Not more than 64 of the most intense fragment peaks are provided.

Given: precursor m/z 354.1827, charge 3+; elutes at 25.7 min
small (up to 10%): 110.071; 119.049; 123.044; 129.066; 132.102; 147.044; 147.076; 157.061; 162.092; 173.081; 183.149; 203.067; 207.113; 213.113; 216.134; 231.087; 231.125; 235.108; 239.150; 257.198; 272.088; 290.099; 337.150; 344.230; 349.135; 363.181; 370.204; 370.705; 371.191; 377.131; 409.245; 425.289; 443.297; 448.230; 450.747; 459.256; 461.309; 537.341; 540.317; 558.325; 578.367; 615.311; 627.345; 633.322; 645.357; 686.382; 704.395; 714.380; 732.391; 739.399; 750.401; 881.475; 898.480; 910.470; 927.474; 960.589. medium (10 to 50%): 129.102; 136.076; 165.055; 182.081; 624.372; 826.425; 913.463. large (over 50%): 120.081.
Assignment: FSSDSKKVY [0.99]
Precursor error: +2.4 ppm
Cleavages seen: 7 of 8
Species: Homo sapiens
Precursor neutral mass: 1059.526 Da
Residues whose order the peaks leave open: K7-V8
Assignments:
120.08 → imm(F)
136.08 → imm(Y)
624.37 → y5
182.08 → y1
913.46 → y8
826.43 → y7
207.11 → a2
216.13 → int SK
409.25 → y3
739.40 → y6
443.30 → int SKKV
272.09 → int SSD-18
459.26 → int DSKK
344.23 → int SKK
235.11 → b2
537.34 → y4
377.13 → int SSDS
203.07 → int SD
257.20 → int KK
370.20 → y6^2
448.23 → y8-18^2
290.10 → int SSD

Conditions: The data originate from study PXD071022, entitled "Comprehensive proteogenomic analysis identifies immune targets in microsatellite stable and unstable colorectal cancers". The sample analysed here came from Homo sapiens. HLA class I immunopeptidomics of primary colorectal tumours was combined with matched RNA-seq. The aim was to find tumour-associated and aberrantly expressed tumour-specific antigens, and to test whether microsatellite-stable tumours are antigen poor compared with microsatellite-unstable ones. Each tumour gave one immunoprecipitation, injected twice. Sample details: material: primary tumor tissue (colon); clinical group: colorectal adenocarcinoma; extract: HLA class I peptides (W6/32 immunoprecipitation). No digest: the peptides were measured without adding a protease. The mass spectrometer was Orbitrap Ascend.